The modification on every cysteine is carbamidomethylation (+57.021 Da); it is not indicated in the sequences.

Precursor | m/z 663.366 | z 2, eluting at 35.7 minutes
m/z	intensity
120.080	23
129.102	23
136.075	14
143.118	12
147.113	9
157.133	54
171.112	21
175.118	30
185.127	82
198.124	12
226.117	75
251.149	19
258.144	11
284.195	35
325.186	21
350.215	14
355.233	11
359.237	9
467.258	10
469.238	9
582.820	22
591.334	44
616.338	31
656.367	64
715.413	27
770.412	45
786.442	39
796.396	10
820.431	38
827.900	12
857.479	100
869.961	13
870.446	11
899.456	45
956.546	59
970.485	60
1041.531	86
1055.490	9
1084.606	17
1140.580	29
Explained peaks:
y1: 175.118
y5: 616.338
y6: 715.413
y7: 786.442
y8: 857.479
y9: 956.546
y10: 1084.606
y11 2+: 591.334
b5: 469.238
y11-NH3 2+: 582.820
internal PQV: 325.186
internal PQVAA: 467.258
Peptide: GSPQVAAVAEQLR
Assignment confidence: very likely
Formula: C56H96N18O19
Intensity explained: 33%
From protein: Germinal center kinase 1 (gck-1, H2L099)
Species: Caenorhabditis elegans
Neutral mass: 1324.717 Da
Residues whose order the peaks leave open: G1-S2, A9-L12
Likely also present: ALVAAENPAEAIR, charge 2, m/z 662.86; its peaks: b2 185.127, b3 284.195, b4 355.233, y3 359.237, y6 656.367, y7 770.412, y8 899.456, y9 970.485, y10 1041.531

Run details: The specimen is from Caenorhabditis elegans. Sample conditions: material: embryos; treatment: heat stress (26 °C); extract: GFP-Trap immunoprecipitation. Digestion was done with trypsin. Tandem mass spectra were obtained on Orbitrap Exploris 480 by means of HCD fragmentation.